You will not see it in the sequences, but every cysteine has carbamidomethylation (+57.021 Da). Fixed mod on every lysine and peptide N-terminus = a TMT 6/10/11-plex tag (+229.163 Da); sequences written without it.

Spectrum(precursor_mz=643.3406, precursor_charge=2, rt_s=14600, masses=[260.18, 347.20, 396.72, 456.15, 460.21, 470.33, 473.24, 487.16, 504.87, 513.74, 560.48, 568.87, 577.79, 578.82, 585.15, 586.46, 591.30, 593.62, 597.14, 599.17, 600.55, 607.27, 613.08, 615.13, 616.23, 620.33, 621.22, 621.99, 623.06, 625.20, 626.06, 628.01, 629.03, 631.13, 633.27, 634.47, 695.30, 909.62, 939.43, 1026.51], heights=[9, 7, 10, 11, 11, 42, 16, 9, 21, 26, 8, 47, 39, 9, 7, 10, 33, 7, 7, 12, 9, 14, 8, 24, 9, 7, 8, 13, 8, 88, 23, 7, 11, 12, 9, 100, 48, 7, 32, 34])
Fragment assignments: y2 (260.18); y3 (347.20); y5 (591.30); y8 (909.62); b4 (695.30); b6 (939.43); b7 (1026.51); p-H2O^2 (634.47)
Best candidate: FFGNPFSQL
Estimated confidence: 98%
Mods: only the fixed ones
Elemental formula: C60[13C]4H89N12[15N]O15
Calculated monoisotopic mass: 1284.6706 Da
Mass error: -3.0 ppm
Explained intensity: 33%
Bonds covered: 4 of 8
Organism: Rattus norvegicus

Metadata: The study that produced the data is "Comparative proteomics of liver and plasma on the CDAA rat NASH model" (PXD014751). The sample is from Rattus norvegicus. The sample: strain: Han Wistar (RjHan:WI); time: 12 weeks on diet; diet: CDAA and CSAA animals mixed in one TMT plex. The proteins underwent trypsin digestion. Instrument: Orbitrap Fusion Lumos; fragmentation: CID. Fragments were measured at unit resolution, so match them within 0.5 m/z.